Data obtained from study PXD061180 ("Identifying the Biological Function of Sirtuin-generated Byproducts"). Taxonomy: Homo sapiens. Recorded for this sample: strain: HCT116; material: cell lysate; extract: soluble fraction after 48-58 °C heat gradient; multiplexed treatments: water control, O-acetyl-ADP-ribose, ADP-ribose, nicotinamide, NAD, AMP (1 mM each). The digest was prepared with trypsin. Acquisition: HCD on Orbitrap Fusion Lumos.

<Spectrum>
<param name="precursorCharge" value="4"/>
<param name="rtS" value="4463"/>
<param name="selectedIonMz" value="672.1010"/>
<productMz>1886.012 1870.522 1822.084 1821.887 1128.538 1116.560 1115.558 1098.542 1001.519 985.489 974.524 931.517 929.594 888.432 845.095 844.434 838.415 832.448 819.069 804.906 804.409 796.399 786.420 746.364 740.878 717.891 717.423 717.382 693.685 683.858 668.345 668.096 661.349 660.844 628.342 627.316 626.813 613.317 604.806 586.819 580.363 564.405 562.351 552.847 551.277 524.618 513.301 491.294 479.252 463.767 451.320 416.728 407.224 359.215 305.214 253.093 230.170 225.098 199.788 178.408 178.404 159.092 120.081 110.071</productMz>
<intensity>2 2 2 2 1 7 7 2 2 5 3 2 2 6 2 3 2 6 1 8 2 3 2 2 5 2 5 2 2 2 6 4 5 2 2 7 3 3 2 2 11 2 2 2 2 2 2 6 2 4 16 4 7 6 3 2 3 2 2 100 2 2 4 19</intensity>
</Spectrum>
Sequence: [TMTpro]-WWD[Dehydrated]NLNHLNQFVDHEK[TMTpro]
Confidence: probable, 85%
Close rivals: other (unlikely, 15%)
PTMs: a TMTpro tag on the N-terminus, dehydration on D3 and a TMTpro tag on K16; Elemental formula: C112[13C]14H179N29[15N]4O32; Explained intensity: 35%; Protein match: Isopentenyl-diphosphate Delta-isomerase 1 (IDI1, Q13907); Residues: 208-223; Precursor neutral mass: 2684.375 Da; Order not fixed by the main ion series: W2-N4, N9-Q10
Assigned peaks:
- 451.320: y1
- 580.363: y2
- 717.423: y3
- 359.215: y3²⁺
- 832.448: y4
- 416.728: y4²⁺
- 931.517: y5
- 660.844: y8²⁺
- 717.382: y9²⁺
- 491.294: b1
- 888.432: b4
- 1001.519: b5
- 1115.558: b6
- 626.813: b7²⁺
- 804.409: b10²⁺
- 562.351: y2-H2O
- 1098.542: b6-NH3
- 110.071: immonium H
- 120.081: immonium F
- 159.092: immonium W
- 305.214: tag ion
- 1116.560: b6 13C